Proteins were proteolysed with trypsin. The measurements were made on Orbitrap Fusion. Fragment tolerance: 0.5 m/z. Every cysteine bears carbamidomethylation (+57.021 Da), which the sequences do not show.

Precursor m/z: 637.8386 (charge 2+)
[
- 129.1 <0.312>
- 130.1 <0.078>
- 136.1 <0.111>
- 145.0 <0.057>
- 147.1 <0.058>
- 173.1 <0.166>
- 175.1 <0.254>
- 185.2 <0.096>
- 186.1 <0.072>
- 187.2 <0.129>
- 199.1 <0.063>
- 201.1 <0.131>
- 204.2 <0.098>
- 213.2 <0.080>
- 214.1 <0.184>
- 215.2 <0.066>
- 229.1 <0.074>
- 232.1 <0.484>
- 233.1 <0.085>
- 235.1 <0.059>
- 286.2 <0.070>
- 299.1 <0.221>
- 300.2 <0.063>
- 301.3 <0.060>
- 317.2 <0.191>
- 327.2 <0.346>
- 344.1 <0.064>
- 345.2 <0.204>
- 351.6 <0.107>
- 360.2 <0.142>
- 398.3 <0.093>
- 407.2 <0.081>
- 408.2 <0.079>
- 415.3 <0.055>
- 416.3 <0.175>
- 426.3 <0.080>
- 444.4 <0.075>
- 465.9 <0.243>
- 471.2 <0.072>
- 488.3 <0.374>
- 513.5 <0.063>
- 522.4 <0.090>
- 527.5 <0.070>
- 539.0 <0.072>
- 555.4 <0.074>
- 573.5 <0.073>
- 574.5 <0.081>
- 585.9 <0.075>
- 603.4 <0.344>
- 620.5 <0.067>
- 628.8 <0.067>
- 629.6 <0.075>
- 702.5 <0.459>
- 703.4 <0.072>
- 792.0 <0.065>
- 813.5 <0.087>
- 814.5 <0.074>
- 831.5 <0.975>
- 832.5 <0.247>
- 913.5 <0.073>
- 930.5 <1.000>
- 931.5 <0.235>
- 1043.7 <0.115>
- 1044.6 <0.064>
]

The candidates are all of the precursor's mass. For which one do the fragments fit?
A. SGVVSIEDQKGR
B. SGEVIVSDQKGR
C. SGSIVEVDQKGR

C fits best.

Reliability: good
Peak labels: 175.1 -> y1 | 360.2 -> y3 | 488.3 -> y4 | 603.4 -> y5 | 702.5 -> y6 | 831.5 -> y7 | 930.5 -> y8 | 465.9 -> y8^2+ | 1043.7 -> y9 | 145.0 -> b2 | 345.2 -> b4 | 444.4 -> b5 | 573.5 -> b6 | 471.2 -> y4-NH3 | 813.5 -> y7-H2O | 407.2 -> y7-H2O^2+ | 913.5 -> y8-NH3 | 327.2 -> b4-H2O | 426.3 -> b5-H2O | 555.4 -> b6-H2O | 204.2 -> a3 | 317.2 -> a4 | 214.1 -> b3-H2O or y2-H2O | 232.1 -> b3 or y2 | 416.3 -> y7^2+ or a5 | 522.4 -> y9^2+ or b10^2+ | 703.4 -> y6 isotope | 832.5 -> y7 isotope | 931.5 -> y8 isotope | 1044.6 -> y9 isotope